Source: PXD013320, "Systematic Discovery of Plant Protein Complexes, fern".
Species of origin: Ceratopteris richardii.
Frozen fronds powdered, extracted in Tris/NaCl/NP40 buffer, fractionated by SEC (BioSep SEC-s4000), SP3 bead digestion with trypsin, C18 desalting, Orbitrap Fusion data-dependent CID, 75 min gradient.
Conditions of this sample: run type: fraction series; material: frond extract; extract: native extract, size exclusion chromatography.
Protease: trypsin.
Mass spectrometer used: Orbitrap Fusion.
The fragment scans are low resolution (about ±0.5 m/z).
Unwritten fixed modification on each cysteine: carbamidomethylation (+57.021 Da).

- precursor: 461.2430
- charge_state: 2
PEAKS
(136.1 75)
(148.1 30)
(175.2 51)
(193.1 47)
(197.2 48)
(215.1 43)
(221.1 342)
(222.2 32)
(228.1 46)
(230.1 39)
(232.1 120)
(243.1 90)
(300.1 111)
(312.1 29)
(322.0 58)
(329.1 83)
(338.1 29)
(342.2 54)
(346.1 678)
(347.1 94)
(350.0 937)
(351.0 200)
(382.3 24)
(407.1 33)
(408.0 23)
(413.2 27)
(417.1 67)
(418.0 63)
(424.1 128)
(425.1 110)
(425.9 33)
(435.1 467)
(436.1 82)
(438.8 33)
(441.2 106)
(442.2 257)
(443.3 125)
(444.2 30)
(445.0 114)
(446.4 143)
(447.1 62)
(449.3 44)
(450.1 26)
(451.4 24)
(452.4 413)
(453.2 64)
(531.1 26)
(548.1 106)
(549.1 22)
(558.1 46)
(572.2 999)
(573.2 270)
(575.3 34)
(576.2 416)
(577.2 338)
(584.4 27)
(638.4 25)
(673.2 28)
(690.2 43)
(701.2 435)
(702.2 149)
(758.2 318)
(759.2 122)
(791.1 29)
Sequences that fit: {"YGEIINGR": "99%"}
Calculated mass: 920.4716 Da
Precursor mass error: -0.1 ppm
Matched intensity: 66%
Cleavages seen: 7 of 7
Order not shown by the fragments: none
Marked peaks:
| m/z | ion |
|---|---|
| 175.2 | y1 |
| 193.1 | a2 |
| 215.1 | y2-NH3 |
| 221.1 | b2 |
| 230.1 | y4(2+) |
| 232.1 | y2 |
| 322.0 | a3 |
| 329.1 | y3-NH3 |
| 346.1 | y3 |
| 350.0 | b3 |
| 351.0 | b3 iso1 |
| 442.2 | y4-NH3 |
| 452.4 | precursor-H2O(2+) |
| 572.2 | y5 |
| 573.2 | y5 iso1 |
| 576.2 | b5 |
| 673.2 | b6-NH3 |
| 690.2 | b6 |
| 701.2 | y6 |
| 702.2 | y6 iso1 |
| 758.2 | y7 |
| 759.2 | y7 iso1 |